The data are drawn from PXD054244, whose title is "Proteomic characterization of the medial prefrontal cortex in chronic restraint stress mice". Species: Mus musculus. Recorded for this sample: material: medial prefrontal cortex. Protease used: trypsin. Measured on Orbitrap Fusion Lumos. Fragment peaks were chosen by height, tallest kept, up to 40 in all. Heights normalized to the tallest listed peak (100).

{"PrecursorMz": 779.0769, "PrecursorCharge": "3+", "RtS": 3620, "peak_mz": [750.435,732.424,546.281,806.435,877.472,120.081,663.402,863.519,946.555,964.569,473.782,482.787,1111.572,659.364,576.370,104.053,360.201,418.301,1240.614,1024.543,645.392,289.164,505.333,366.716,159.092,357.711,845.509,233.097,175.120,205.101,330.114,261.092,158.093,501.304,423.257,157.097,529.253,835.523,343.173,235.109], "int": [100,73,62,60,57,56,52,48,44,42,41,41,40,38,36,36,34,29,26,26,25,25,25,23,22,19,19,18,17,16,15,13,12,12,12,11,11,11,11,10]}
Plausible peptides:
  [TMTpro]-LSASSLTMESFAFLWAGGR (99%)
Precursor error: +3.7 ppm
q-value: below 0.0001
Organism: Mus musculus
Precursor neutral mass: 2334.209 Da
Residues whose order the peaks leave open: none
Peak labels:
175.120 → y1
289.164 → y3
360.201 → y4
546.281 → y5
659.364 → y6
806.435 → y7
877.472 → y8
1024.543 → y9
1111.572 → y10
1240.614 → y11
418.301 → b1
505.333 → b2
576.370 → b3
663.402 → b4
750.435 → b5
863.519 → b6
964.569 → b7
158.093 → y1-NH3
343.173 → y4-NH3
529.253 → y5-NH3
645.392 → b4-H2O
732.424 → b5-H2O
845.509 → b6-H2O
946.555 → b7-H2O
835.523 → a6
205.101 → int TM-CO
233.097 → int TM
235.109 → int SF
261.092 → int ME
104.053 → immonium M
120.081 → immonium F
159.092 → immonium W